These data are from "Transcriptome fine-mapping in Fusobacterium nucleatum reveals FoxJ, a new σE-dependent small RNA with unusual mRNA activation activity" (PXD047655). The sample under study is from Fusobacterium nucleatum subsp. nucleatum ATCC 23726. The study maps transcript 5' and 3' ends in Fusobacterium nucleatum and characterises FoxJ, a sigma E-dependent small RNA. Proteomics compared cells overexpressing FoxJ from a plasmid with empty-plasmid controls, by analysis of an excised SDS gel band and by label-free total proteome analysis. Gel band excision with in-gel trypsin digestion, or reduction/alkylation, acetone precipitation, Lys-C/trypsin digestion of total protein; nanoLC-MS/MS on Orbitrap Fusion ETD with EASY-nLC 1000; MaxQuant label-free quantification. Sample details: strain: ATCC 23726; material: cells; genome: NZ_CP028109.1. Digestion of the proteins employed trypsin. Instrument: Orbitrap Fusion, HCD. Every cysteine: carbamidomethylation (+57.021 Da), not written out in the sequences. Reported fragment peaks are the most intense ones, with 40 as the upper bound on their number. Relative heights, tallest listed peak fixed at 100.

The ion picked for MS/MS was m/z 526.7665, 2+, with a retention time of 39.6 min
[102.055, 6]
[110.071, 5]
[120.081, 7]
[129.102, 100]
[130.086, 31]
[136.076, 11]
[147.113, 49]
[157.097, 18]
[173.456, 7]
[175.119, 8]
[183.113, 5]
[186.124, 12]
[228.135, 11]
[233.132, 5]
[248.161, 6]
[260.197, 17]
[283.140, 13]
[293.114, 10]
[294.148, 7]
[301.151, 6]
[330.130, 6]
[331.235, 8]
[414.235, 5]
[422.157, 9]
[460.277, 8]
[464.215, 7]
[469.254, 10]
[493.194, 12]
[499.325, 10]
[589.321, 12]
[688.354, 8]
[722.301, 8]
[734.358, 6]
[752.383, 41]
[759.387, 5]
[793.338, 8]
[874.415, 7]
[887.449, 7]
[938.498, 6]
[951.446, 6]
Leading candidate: N[Deamidated]GKYEEALK
Estimated probability: 0.99
Other contenders: none close
PTMs: deamidation on N1 | Monoisotopic mass: 1051.5186 Da | Backbone bonds with an ion: 7 of 8 | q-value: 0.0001 | Protein's organism: Fusobacterium nucleatum | Observed mass: 1051.518 Da | Order taken from the database: G2-K3
Annotated peaks: 147.113 y1 +K, 260.197 y2 +L, 331.235 y3 +A, 460.277 y4 +E, 589.321 y5 +E, 752.383 y6 +Y, 469.254 y8^2 +GK, 301.151 b3 +N[Deamidated]GK, 464.215 b4 +Y, 722.301 b6 +EE, 793.338 b7 +A, 129.102 y1-H2O, 130.086 y1-NH3, 283.140 b3-H2O, 186.124 internal GK, 293.114 internal YE, 330.130 internal EEA, 422.157 internal YEE, 493.194 internal YEEA, 102.055 E immonium, 136.076 Y immonium